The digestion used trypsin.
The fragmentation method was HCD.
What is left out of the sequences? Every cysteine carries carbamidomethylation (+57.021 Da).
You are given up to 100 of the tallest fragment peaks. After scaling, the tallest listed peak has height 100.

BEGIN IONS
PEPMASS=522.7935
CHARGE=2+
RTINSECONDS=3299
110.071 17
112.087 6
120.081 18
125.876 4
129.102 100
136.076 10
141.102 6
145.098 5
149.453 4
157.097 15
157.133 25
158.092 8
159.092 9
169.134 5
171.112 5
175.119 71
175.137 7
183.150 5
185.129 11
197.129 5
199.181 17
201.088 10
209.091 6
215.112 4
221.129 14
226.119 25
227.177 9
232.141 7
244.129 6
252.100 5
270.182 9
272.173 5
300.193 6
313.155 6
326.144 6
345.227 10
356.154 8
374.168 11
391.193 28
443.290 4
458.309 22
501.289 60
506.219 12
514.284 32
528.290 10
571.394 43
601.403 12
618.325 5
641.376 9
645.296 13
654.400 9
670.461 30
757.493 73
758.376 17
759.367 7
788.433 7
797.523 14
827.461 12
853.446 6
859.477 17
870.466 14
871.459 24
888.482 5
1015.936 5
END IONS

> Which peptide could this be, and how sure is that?
1. [Carbamyl]-LLLRDTDR (highly likely)

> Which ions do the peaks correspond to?
112.087 is imm(R-NH3) | 129.102 is a1+ | 157.097 is b1+ | 158.092 is y1-NH3+ | 175.119 is y1+ | 270.182 is b2+ | 374.168 is y3-NH3+ | 391.193 is y3+ | 506.219 is y4+ | 514.284 is p-NH3++ | 645.296 is y5-NH3+ | 654.400 is b5+ | 758.376 is y6-NH3+ | 853.446 is b7-NH3+ | 870.466 is b7+ | 871.459 is y7-NH3+ | 888.482 is y7+

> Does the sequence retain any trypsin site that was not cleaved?
Uncut after R4; total 1.

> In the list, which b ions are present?
b1, b2, b5 and b7.

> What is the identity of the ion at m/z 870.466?
m/z 870.466 represents b7+, namely the first 7 residues (LLLRDTD), charge 1+.